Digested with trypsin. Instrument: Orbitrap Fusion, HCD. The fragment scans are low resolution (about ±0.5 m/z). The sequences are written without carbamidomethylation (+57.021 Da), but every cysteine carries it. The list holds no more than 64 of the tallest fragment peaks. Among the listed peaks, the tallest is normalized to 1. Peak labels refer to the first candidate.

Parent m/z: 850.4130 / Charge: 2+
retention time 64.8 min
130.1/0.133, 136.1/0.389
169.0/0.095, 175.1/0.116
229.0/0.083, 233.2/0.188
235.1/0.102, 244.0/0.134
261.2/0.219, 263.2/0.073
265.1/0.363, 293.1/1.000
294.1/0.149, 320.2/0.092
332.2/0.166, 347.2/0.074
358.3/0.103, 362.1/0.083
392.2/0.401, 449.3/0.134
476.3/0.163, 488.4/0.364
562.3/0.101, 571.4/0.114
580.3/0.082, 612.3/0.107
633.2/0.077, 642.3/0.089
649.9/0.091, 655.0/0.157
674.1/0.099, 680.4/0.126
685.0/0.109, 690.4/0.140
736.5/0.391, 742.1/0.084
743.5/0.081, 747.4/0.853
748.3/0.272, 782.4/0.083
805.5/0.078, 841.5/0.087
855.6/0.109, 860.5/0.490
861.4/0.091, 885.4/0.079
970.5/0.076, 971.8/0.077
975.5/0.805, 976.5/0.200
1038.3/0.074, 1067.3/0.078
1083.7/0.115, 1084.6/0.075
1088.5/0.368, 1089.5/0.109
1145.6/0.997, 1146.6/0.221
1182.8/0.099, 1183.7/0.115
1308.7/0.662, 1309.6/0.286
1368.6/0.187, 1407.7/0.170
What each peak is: 175.1 y(1); 265.1 a(2); 293.1 b(2); 392.2 b(3); 488.4 y(4) or y(9)²⁺; 612.3 b(5); 655.0 y(12)²⁺; 690.4 y(6); 747.4 y(7); 748.3 y(7) 13C; 841.5 precursor-H2O²⁺; 860.5 y(8); 861.4 y(8) 13C; 975.5 y(9); 976.5 y(9) 13C; 1088.5 y(10); 1089.5 y(10) 13C; 1145.6 y(11); 1146.6 y(11) 13C; 1308.7 y(12); 1309.6 y(12) 13C; 1407.7 y(13)
Match: YEVYGLDIGSDAIER
Reliability: confident
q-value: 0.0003